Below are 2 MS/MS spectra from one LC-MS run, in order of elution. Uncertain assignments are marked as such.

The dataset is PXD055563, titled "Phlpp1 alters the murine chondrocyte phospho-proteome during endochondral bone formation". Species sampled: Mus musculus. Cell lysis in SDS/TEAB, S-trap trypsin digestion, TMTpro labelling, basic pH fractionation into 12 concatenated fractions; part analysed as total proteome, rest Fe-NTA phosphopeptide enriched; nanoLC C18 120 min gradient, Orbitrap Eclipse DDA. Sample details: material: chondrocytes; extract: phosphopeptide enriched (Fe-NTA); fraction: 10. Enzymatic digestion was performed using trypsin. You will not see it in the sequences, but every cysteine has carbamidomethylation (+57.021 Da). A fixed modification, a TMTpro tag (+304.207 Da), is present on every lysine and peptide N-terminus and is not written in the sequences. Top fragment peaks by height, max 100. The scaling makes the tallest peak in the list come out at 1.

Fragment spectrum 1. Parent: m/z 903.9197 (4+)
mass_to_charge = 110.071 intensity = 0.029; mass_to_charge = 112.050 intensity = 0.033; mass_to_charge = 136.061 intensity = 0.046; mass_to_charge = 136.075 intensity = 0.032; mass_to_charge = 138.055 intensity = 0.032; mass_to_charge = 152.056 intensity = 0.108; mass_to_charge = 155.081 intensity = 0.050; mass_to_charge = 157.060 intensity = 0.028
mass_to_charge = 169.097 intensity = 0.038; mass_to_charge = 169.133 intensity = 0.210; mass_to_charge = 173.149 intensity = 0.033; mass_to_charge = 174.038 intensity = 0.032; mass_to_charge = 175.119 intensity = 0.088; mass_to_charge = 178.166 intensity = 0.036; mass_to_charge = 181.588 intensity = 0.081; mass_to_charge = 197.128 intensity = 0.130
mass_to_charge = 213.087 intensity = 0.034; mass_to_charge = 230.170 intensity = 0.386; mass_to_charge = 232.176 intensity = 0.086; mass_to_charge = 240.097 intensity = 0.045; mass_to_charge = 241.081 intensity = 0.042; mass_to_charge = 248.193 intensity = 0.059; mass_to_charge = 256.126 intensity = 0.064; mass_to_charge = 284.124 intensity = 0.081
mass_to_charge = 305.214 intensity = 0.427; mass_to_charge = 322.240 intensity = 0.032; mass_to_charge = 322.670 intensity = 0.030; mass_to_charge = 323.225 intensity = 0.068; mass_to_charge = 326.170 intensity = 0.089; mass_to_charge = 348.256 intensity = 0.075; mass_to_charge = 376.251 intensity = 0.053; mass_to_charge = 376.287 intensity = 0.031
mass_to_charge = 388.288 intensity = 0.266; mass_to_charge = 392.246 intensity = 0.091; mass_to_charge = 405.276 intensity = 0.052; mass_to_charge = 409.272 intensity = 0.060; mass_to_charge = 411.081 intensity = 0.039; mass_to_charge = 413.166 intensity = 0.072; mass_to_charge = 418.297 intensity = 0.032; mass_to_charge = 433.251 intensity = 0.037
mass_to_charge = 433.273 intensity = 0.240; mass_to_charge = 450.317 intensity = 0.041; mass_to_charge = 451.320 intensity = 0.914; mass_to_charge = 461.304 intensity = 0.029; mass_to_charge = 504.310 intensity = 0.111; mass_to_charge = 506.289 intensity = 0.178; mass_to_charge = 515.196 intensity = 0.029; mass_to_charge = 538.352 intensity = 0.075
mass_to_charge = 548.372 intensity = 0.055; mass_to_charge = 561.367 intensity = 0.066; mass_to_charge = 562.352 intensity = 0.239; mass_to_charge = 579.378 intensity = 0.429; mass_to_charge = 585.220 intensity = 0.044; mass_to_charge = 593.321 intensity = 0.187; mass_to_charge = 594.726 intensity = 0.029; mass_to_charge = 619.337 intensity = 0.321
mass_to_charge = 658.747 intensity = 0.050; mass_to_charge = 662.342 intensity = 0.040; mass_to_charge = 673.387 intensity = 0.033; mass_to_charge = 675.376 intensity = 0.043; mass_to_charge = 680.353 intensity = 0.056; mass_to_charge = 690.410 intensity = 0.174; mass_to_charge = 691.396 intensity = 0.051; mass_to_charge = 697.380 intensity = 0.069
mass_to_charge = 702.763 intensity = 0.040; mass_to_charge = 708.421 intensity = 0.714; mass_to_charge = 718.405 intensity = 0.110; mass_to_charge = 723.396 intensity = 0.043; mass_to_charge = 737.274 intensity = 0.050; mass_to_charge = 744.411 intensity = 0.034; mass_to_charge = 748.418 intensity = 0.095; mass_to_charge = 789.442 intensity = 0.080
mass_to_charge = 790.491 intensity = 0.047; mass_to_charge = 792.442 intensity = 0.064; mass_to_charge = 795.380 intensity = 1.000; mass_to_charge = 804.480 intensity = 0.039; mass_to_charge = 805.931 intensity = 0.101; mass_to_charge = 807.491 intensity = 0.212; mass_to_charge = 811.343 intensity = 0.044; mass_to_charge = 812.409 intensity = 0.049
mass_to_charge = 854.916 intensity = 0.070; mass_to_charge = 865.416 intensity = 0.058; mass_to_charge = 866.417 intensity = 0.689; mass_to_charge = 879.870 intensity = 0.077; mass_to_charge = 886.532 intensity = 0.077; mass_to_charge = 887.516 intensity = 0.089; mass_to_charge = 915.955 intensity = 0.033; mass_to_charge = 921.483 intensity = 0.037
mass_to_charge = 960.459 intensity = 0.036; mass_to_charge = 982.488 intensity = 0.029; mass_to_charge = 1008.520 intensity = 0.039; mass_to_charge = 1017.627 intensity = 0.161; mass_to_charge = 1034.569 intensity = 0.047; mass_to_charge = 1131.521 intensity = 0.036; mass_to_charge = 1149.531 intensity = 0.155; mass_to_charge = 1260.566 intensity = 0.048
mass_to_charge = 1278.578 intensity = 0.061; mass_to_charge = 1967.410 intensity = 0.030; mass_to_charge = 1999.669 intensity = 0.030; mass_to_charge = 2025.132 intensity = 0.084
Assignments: none made
Best candidate: no reliable match

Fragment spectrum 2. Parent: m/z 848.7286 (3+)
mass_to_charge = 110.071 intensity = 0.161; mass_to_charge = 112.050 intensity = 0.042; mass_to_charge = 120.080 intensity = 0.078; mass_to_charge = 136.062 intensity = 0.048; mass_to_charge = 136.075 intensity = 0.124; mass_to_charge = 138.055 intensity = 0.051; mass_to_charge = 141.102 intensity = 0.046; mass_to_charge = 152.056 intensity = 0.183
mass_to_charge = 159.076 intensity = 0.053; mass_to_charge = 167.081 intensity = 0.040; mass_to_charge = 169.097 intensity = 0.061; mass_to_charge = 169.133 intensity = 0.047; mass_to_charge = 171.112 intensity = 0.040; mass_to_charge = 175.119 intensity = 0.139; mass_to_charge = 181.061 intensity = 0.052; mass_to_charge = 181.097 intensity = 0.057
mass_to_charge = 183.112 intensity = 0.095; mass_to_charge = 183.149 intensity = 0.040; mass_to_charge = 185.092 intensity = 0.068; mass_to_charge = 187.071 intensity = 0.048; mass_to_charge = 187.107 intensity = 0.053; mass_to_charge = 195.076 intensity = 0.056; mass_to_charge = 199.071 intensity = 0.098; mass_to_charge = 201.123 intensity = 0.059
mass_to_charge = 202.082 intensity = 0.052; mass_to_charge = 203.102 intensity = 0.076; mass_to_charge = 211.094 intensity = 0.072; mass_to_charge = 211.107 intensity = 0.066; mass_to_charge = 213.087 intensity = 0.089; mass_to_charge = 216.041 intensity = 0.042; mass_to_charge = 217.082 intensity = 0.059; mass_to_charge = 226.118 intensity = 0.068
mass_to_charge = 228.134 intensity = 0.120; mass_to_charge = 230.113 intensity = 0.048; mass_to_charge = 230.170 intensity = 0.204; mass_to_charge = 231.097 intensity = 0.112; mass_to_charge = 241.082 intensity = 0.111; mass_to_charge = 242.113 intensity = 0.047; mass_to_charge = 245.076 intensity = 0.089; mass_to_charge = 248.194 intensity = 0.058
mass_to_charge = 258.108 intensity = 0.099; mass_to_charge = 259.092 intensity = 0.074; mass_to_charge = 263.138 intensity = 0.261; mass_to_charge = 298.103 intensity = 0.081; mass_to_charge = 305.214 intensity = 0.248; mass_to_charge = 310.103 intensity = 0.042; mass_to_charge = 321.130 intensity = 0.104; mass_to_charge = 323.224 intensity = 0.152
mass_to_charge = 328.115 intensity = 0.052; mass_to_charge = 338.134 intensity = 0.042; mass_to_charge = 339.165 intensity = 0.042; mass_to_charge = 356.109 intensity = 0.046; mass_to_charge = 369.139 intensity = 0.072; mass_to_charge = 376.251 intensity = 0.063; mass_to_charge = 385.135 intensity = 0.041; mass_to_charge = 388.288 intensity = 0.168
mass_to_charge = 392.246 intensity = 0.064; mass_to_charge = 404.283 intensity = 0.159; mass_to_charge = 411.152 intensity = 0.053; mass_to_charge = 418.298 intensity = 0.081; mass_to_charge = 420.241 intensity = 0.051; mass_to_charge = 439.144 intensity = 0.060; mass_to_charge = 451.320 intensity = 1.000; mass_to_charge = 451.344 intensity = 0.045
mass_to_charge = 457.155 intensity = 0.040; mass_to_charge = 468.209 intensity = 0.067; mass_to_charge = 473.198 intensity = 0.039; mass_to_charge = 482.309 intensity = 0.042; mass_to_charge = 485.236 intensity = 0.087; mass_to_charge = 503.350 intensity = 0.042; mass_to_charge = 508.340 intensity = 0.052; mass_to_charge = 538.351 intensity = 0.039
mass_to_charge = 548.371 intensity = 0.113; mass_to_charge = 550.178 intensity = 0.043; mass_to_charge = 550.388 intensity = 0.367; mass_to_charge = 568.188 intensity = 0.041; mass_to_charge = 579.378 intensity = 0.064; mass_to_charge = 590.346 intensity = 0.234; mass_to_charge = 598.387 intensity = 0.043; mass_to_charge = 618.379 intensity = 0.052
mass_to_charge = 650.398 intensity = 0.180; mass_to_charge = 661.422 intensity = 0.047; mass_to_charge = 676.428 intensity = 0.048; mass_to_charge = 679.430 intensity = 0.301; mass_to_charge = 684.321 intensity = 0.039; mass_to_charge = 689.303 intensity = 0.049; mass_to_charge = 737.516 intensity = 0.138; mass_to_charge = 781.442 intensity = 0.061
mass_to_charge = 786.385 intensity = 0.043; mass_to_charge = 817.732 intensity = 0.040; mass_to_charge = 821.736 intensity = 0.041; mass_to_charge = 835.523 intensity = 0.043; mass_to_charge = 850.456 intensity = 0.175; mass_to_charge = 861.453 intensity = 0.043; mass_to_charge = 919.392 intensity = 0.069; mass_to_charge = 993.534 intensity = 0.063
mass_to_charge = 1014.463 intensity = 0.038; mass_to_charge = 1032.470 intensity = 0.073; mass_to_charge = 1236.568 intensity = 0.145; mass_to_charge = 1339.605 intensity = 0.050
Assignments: none made
Best candidate: no reliable match